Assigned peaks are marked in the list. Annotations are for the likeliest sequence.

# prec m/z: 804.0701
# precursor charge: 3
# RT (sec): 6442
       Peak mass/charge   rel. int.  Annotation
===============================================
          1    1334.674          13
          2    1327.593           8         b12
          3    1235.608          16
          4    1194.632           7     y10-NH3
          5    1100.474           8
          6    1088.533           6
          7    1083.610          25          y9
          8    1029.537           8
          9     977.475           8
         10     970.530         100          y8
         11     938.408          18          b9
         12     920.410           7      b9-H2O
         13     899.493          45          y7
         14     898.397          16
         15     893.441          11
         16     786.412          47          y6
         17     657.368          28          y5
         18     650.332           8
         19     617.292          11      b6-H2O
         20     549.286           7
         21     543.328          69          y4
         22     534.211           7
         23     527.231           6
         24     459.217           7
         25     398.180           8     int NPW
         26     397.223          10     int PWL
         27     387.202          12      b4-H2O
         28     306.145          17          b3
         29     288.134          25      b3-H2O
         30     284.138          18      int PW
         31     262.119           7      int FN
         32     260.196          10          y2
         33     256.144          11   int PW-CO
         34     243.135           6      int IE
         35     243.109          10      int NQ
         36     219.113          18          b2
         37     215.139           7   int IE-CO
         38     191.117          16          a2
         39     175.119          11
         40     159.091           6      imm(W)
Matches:
* FASVTESTDFNQLAIENPWLK | very high, 99%
Modified residues: none
Formula: C110H164N26O35
Monoisotopic mass: 2409.1852 Da
Matched intensity: 81%
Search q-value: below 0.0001
Order not shown by the fragments: F1-A2, V4-D9, F10-Q12, P18-W19, L20-K21

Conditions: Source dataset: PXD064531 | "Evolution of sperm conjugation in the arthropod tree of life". Conditions of this sample: organism: Cuerna striata; material: spermatostyles (pooled from several males); extract: SDS-PAGE gel slice, in-gel tryptic digest; fraction: gel slice 2. The digesting enzyme was trypsin. Recorded on Orbitrap Fusion Lumos.